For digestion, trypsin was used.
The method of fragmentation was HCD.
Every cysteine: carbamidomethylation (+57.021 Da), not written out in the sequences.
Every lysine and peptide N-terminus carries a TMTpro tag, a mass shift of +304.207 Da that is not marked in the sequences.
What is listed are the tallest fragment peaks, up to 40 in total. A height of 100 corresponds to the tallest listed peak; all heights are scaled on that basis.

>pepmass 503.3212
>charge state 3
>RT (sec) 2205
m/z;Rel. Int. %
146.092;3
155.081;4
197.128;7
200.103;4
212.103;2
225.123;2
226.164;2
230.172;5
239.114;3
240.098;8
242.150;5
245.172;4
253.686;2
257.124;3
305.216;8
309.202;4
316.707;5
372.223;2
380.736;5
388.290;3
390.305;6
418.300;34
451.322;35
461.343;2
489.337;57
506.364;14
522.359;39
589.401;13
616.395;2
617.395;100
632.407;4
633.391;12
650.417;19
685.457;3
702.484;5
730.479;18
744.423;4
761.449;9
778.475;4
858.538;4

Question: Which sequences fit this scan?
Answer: LAQIQQAK
Assignment confidence: 99%
Lower-ranked matches: nothing close

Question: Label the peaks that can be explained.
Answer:
mz,ion
617.395,b3
489.337,b2
522.359,y2
451.322,y1
418.300,b1
650.417,y3
730.479,b4
589.401,a3
633.391,y3-NH3
761.449,y4-NH3
305.216,cleaved tag
390.305,a1
242.150,internal-QI
702.484,a4
858.538,b5
200.103,internal-AQ
778.475,y4
632.407,y3-H2O
257.124,internal-QQ
461.343,a2
226.164,y1 2+

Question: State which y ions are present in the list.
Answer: y1, y2, y3 and y4.

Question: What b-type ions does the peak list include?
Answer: b1, b2, b3, b4 and b5.